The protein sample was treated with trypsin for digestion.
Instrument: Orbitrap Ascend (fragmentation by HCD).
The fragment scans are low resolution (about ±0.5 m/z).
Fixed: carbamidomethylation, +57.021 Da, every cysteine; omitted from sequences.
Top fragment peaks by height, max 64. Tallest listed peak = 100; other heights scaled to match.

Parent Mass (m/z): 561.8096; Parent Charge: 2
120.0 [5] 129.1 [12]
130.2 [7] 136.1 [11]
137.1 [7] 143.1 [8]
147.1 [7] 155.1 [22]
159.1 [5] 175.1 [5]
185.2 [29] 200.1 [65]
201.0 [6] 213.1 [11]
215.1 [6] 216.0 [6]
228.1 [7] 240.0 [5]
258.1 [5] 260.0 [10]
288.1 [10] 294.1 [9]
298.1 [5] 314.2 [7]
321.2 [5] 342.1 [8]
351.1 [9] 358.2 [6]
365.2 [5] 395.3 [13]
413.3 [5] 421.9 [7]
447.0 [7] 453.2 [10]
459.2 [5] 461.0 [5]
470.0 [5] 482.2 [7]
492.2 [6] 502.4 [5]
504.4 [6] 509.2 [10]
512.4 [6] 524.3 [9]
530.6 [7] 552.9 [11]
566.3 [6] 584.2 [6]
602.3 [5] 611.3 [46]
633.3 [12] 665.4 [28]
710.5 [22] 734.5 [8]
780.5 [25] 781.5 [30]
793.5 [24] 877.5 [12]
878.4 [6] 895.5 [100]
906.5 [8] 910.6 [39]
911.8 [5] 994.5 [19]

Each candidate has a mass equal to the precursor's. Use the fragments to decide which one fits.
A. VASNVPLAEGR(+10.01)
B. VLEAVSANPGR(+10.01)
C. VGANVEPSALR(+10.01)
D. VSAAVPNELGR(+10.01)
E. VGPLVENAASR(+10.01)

Best fit: B
Matched b and y ions by option: 3 for A, 11 for B, 8 for C, 3 for D and 3 for E.

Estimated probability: 0.99
Peak assignments:
185.2 → y1 or a2
213.1 → b2
314.2 → a3
321.2 → y3-H2O
342.1 → b3
395.3 → b4-H2O
413.3 → b4
453.2 → y4
524.3 → y5
552.9 → p-H2O²⁺
611.3 → y6
710.5 → y7
781.5 → y8
910.6 → y9